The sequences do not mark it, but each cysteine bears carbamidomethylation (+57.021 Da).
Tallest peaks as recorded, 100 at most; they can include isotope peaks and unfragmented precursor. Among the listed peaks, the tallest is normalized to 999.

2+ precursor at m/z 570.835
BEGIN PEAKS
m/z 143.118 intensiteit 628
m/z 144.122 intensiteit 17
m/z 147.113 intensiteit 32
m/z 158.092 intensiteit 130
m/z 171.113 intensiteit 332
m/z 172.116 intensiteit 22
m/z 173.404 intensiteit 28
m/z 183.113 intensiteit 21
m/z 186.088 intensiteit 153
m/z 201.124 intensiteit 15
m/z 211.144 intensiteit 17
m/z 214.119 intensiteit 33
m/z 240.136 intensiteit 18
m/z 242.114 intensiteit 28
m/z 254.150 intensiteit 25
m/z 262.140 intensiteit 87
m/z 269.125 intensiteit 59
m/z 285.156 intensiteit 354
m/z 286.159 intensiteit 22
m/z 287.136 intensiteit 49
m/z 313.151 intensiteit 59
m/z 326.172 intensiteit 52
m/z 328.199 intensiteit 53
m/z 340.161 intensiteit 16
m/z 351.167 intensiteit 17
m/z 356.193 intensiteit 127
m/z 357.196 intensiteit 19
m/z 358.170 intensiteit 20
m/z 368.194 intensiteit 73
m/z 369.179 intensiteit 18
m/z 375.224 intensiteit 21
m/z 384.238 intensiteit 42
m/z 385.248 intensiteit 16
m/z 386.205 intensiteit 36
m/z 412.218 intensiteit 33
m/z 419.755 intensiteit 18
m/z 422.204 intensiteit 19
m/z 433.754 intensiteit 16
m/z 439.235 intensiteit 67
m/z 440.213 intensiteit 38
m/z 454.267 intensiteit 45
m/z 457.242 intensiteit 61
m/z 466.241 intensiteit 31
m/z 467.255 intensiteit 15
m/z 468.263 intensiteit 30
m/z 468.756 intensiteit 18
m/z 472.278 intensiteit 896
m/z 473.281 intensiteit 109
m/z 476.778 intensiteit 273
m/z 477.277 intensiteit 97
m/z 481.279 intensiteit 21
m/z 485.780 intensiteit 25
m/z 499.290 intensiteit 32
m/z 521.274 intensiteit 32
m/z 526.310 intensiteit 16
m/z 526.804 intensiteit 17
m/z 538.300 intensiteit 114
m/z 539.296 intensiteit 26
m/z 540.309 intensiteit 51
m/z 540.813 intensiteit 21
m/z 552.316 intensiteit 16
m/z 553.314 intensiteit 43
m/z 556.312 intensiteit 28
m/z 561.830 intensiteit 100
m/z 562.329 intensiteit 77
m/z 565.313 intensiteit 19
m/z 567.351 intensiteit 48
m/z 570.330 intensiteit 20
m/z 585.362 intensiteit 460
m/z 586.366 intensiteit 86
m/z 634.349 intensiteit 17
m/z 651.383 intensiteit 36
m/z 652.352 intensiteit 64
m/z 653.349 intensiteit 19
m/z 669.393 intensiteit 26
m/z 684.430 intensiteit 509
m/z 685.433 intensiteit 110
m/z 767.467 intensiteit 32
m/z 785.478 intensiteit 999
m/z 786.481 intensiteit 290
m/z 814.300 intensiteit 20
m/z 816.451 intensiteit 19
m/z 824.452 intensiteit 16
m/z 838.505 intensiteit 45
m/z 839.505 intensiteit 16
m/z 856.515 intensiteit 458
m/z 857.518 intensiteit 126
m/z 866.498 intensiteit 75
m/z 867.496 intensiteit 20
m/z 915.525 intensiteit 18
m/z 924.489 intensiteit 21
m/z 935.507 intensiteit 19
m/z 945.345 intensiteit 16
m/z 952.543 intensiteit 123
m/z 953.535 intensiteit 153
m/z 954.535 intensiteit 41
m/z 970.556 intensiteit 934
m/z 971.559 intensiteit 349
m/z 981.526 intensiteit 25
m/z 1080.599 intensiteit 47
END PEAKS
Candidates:
- AVNATVLPLDK, probability 99%
Modifications: none; Molecular formula: C51H89N13O16; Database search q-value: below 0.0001; Taxon: Ferrimicrobium acidiphilum; Precursor neutral mass: 1139.655 Da; Residues whose order the peaks leave open: A1-V2
Marked peaks:
- y1, 147.113
- y2, 262.140
- y3, 375.224
- y4, 472.278
- y5, 585.362
- y6, 684.430
- y7, 785.478
- y8, 856.515
- y9, 970.556
- y9^2, 485.780
- b2, 171.113
- b3, 285.156
- b4, 356.193
- b5, 457.242
- b6, 556.312
- b7, 669.393
- y4-H2O, 454.267
- y5-H2O, 567.351
- y7-H2O, 767.467
- y7-H2O^2, 384.238
- y8-H2O, 838.505
- y8-H2O^2, 419.755
- y9-H2O, 952.543
- y9-NH3, 953.535
- y9-H2O^2, 476.778
- y10-H2O^2, 526.310
- y10-NH3^2, 526.804
- b5-H2O, 439.235
- b5-NH3, 440.213
- b6-H2O, 538.300
- b7-H2O, 651.383
- a2, 143.118
- a4, 328.199
- p-H2O^2, 561.830
- internal NA-CO, 158.092
- internal TV-H2O, 183.113
- internal NA, 186.088
- internal TV, 201.124
- internal LP, 211.144
- internal VN, 214.119
- internal NAT-H2O, 269.125
- internal NAT, 287.136
- internal PLD, 326.172
- internal ATVL, 385.248
- internal VNAT, 386.205
- a2 isotope, 144.122
- b2 isotope, 172.116
- b3 isotope, 286.159
- b4 isotope, 357.196
- y4 isotope, 473.281
- y9-H2O^2 isotope, 477.277
- p-H2O^2 isotope, 562.329
- y5 isotope, 586.366
- y6 isotope, 685.433
- y7 isotope, 786.481
- y8-H2O isotope, 839.505
- y8 isotope, 857.518
- y9-NH3 isotope, 954.535
- y9 isotope, 971.559

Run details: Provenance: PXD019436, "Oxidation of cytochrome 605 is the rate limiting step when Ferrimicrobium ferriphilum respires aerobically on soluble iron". The specimen is from Ferrimicrobium acidiphilum DSM 19497. Sample details: strain: DSM 19497; material: cells. Digestion enzyme: trypsin. Acquisition details: instrument Orbitrap Fusion, fragmentation HCD.